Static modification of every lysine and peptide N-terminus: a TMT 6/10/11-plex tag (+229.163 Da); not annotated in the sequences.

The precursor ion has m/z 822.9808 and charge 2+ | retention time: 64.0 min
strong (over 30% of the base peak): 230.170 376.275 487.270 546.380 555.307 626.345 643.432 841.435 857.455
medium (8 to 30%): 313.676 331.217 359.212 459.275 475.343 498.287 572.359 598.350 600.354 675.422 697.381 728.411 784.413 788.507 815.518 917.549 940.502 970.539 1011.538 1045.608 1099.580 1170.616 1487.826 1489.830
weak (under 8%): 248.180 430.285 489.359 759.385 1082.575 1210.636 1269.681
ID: EQIQEIEAVK (prob. 0.99)
Molecular formula: C67[13C]8H127N15[15N]2O23
Intensity explained: 60%
Cleavages seen: 9 of 9
Source protein: Big bang, isoform C (bbg, Q9VUE8)
Residues: 1233-1242
Taxon: Drosophila melanogaster
Neutral mass: 1643.947 Da
Assignments: 230.170 -> intact tag | 331.217 -> a1 | 359.212 -> b1 | 376.275 -> y1 | 459.275 -> y6(2+) | 475.343 -> y2 | 487.270 -> b2 | 546.380 -> y3 | 572.359 -> a3 | 600.354 -> b3 | 675.422 -> y4 | 728.411 -> b4 | 788.507 -> y5 | 857.455 -> b5 | 917.549 -> y6 | 970.539 -> b6 | 1045.608 -> y7 | 1099.580 -> b7 | 1170.616 -> b8 | 1269.681 -> b9

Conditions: Sample species: Drosophila melanogaster. Sample conditions: run type: fraction series; strain: w1118; material: thorax (skeletal muscle), male; mixed conditions: age 1 week and 8 weeks; fraction: 3. Digest: trypsin. Note that the data were acquired on Orbitrap Fusion with HCD fragmentation.